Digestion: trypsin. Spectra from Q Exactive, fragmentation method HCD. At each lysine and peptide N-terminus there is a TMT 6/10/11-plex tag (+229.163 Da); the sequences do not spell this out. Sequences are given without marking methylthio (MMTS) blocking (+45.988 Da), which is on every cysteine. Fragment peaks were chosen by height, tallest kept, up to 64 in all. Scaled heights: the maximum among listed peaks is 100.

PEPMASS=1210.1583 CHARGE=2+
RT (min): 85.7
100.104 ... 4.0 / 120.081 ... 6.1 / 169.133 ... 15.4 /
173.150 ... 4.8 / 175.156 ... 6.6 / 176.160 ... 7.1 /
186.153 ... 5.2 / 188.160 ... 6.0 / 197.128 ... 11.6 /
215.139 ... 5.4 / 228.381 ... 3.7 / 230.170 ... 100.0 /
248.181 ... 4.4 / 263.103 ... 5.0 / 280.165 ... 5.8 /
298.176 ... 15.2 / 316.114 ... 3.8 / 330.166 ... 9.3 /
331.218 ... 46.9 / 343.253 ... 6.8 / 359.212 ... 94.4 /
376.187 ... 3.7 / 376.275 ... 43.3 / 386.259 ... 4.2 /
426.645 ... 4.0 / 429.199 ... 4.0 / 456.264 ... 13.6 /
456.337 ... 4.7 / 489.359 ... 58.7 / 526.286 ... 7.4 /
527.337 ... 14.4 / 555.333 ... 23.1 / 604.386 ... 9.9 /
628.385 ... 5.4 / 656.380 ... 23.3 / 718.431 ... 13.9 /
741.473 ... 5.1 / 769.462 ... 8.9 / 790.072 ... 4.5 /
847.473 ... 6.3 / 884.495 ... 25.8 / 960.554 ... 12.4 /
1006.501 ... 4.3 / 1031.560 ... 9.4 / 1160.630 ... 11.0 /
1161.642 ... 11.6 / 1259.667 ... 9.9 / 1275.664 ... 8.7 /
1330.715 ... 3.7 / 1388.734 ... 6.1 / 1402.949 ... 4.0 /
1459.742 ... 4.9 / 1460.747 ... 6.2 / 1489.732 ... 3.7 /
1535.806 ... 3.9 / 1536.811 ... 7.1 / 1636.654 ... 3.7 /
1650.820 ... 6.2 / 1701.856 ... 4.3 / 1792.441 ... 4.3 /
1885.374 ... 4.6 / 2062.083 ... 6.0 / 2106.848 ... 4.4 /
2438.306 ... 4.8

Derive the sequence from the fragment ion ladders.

The precursor has m/z 1210.1583 and charge 2+, which gives a neutral mass of 2418.302 Da.

The y ladder begins at 19.018 (water plus a proton) and is read from the C-terminus:
y1 376.275: +357.257 = K(+229.16)
y2 489.359: +113.084 = L/I
y3 604.386: +115.027 = D
y4 718.431: +114.045 = N
y5 847.473: +129.042 = E
y6 960.554: +113.081 = L/I
y8 1160.630: +200.076 = a mass that would fit A + E
y9 1275.664: +115.034 = D
y10 1388.734: +113.070 = L/I
y11 1535.806: +147.072 = F
y12 1650.820: +115.014 = D
Final y -> MH+: 768.49 = unidentified residues

From the N-terminus, the b series, with one proton (1.007) as its origin:
b1 359.212: +358.205 = E with the terminal +229.16
b2 456.264: +97.052 = P
b3 555.333: +99.069 = V
b4 656.380: +101.047 = T
b5 769.462: +113.082 = L/I
b6 884.495: +115.033 = D
b7 1031.560: +147.065 = F
b9 1259.667: +228.107 = a mass that would fit D + L/I, or E + V, or M + P
b10 1330.715: +71.048 = A
b11 1459.742: +129.027 = E
b13 1701.856: +242.114 = a mass that would fit E + L/I, or N + Q

The peptide in the match is EPVTLDFLDAELENDIK, at 2418.294 Da by calculation. The masses do not tell L from I, so that choice is not read from the ladders.

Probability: 99%
Peak assignments: 376.275 y(1); 489.359 y(2); 604.386 y(3); 718.431 y(4); 847.473 y(5); 960.554 y(6); 1160.630 y(8); 1275.664 y(9); 1388.734 y(10); 1535.806 y(11); 1650.820 y(12); 359.212 b(1); 456.264 b(2); 555.333 b(3); 656.380 b(4); 769.462 b(5); 884.495 b(6); 1031.560 b(7); 1259.667 b(9); 1330.715 b(10); 1459.742 b(11); 1701.856 b(13); 331.218 a(1); 527.337 a(3); 628.385 a(4); 741.473 a(5); 169.133 internal PV-CO; 197.128 internal PV; 215.139 internal TL; 263.103 internal DF; 280.165 internal PVT-H2O; 298.176 internal PVT; 316.114 internal DAE; 330.166 internal TLD; 376.187 internal LDF; 429.199 internal LDAE; 526.286 internal PVTLD; 120.081 immonium F; 230.170 whole tag; 1161.642 y(8)+i; 1460.747 b(11)+i; 1536.811 y(11)+i